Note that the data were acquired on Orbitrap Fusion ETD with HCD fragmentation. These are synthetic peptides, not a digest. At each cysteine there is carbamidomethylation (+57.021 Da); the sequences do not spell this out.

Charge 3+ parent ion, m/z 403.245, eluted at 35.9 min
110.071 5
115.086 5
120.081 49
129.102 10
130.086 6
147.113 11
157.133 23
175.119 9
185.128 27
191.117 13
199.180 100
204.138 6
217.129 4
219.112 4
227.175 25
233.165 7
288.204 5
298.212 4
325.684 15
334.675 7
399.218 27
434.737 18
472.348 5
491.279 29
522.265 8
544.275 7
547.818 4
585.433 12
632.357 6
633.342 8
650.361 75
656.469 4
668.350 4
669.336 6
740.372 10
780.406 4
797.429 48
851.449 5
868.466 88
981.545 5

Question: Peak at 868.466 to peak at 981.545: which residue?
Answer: The gap comes to 113.079. The residue that fits is leucine or isoleucine (L/I), residue mass 113.084.

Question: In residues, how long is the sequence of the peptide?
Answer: The peptide has 10 residues.

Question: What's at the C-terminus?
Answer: It is lysine (K).

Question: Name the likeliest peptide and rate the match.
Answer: IIIAFPRSYK
Posterior probability: 99%
Runners-up: none

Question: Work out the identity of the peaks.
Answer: 120.081 is immonium F, 129.102 is y1-H2O, 130.086 is y1-NH3, 147.113 is y1, 157.133 is int. IA-CO, 185.128 is int. IA, 191.117 is int. AF-CO, 199.180 is a2, 219.112 is int. AF, 227.175 is b2, 298.212 is int. IIA, 325.684 is y5(2+), 399.218 is y6(2+), 434.737 is y7(2+), 491.279 is y8(2+), 547.818 is y9(2+), 632.357 is y5-H2O, 650.361 is y5, 780.406 is y6-NH3, 797.429 is y6, 868.466 is y7, 981.545 is y8